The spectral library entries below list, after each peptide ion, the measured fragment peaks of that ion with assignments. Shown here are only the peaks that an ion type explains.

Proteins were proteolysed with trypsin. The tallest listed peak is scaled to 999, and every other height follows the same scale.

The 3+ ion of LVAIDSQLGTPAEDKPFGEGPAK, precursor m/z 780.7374
> m/z: 216.10 | I: 12 internal SQ
> m/z: 284.19 | I: 79 b3
> m/z: 369.28 | I: 52 a4
> m/z: 372.22 | I: 12 y4
> m/z: 397.28 | I: 67 b4
> m/z: 399.22 | I: 14 internal VAID
> m/z: 413.16 | I: 24 internal PAED
> m/z: 501.27 | I: 12 y5
> m/z: 512.30 | I: 13 b5
> m/z: 523.26 | I: 29 y10++
> m/z: 587.79 | I: 13 y11++
> m/z: 599.34 | I: 32 b6
> m/z: 709.38 | I: 22 b7-H2O
> m/z: 727.40 | I: 40 b7
> m/z: 775.07 | I: 78 precursor-NH3+++
> m/z: 802.41 | I: 15 y8
> m/z: 807.41 | I: 14 y16++
> m/z: 840.49 | I: 38 b8
> m/z: 862.93 | I: 19 y17-NH3++
> m/z: 1020.50 | I: 16 y20-NH3++
> m/z: 1342.65 | I: 56 y13
> m/z: 1443.71 | I: 33 y14
> m/z: 1500.73 | I: 300 y15
> m/z: 1741.87 | I: 73 y17
> m/z: 1810.87 | I: 32 y18-H2O
> m/z: 1828.90 | I: 102 y18
> m/z: 1925.92 | I: 28 y19-H2O
> m/z: 1943.93 | I: 316 y19
> m/z: 2057.02 | I: 189 y20
> m/z: 2128.05 | I: 319 y21
> m/z: 2340.20 | I: 999 precursor
Conf.: 99%

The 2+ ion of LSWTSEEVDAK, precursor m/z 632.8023
> m/z: 274.11 | I: 48 internal SW
> m/z: 333.17 | I: 166 y3
> m/z: 387.20 | I: 88 b3
> m/z: 470.23 | I: 221 b4-H2O
> m/z: 488.25 | I: 40 b4
> m/z: 561.28 | I: 186 y5
> m/z: 567.25 | I: 150 y10-H2O++
> m/z: 576.26 | I: 34 y10++
> m/z: 690.33 | I: 153 y6
> m/z: 777.36 | I: 999 y7
> m/z: 860.39 | I: 56 y8-H2O
> m/z: 861.39 | I: 66 y8-NH3
> m/z: 878.41 | I: 978 y8
> m/z: 1029.44 | I: 119 b9-H2O
> m/z: 1064.49 | I: 128 y9
> m/z: 1065.49 | I: 129 y9 13C
> m/z: 1264.60 | I: 472 precursor
Conf.: 99%